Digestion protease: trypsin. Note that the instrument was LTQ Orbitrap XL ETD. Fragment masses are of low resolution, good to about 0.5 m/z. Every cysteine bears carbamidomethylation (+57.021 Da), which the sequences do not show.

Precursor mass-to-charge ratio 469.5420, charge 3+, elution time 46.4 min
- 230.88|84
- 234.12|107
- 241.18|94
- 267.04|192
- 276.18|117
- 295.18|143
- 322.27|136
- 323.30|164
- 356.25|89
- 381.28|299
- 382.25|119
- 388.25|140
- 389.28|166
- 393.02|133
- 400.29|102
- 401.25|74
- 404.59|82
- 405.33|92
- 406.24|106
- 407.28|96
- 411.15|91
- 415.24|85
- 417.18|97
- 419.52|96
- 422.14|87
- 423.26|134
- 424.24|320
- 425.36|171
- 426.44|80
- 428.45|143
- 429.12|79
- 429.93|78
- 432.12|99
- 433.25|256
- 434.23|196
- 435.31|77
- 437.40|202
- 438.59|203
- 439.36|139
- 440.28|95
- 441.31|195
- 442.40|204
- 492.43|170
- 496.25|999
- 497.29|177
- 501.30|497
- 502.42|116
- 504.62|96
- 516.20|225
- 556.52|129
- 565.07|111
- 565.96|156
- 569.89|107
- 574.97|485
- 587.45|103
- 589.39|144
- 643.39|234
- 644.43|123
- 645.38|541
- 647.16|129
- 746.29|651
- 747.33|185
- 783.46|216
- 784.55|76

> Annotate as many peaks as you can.
234.12 = y2+ +SK | 381.28 = y3+ +F | 496.25 = y4+ +D | 643.39 = y5+ +F | 322.27 = y5++ | 437.40 = y7++ +DD | 501.30 = y8++ +K | 574.97 = y9++ +F | 406.24 = b3+ +EEF | 587.45 = b9++ | 241.18 = b2-H2O+ | 497.29 = y4+ isotope | 644.43 = y5+ isotope

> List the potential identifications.
EEFKDDFDFSK
Probability correct: 99%

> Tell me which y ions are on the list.
y2, y3, y4, y5, y7, y8 and y9.